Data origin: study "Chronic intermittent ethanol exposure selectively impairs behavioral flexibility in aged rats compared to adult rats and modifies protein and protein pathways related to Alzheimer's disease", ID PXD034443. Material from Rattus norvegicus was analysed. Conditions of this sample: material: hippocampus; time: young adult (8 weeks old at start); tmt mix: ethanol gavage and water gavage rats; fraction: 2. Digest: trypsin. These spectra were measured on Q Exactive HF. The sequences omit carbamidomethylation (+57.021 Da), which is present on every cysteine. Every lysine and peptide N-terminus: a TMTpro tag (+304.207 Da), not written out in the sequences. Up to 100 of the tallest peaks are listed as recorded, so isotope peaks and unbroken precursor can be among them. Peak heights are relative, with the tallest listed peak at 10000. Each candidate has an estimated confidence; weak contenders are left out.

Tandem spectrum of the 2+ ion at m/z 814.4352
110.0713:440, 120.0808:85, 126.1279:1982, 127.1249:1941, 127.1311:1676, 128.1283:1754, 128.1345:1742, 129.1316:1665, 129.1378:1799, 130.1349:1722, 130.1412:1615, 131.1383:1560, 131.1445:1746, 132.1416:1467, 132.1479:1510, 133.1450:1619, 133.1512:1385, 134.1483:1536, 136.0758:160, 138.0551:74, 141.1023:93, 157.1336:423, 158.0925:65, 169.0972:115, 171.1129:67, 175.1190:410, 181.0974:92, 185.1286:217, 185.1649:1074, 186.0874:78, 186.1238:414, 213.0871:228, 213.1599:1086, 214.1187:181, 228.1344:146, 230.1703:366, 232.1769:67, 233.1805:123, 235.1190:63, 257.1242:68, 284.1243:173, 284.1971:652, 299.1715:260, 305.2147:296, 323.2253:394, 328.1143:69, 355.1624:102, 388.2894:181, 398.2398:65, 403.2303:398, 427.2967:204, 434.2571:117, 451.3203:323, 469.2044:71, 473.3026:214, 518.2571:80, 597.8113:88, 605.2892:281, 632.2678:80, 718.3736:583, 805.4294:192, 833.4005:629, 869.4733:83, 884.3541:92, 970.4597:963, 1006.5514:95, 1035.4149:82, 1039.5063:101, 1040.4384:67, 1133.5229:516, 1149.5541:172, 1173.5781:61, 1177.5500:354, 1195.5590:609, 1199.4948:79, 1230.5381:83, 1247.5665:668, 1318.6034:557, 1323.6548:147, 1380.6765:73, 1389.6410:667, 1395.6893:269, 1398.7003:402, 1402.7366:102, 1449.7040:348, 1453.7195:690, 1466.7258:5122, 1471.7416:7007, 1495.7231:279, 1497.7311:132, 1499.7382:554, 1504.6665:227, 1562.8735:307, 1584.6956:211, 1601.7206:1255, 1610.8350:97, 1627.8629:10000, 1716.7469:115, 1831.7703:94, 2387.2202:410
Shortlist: no confident match
Observed mass: 1626.856 Da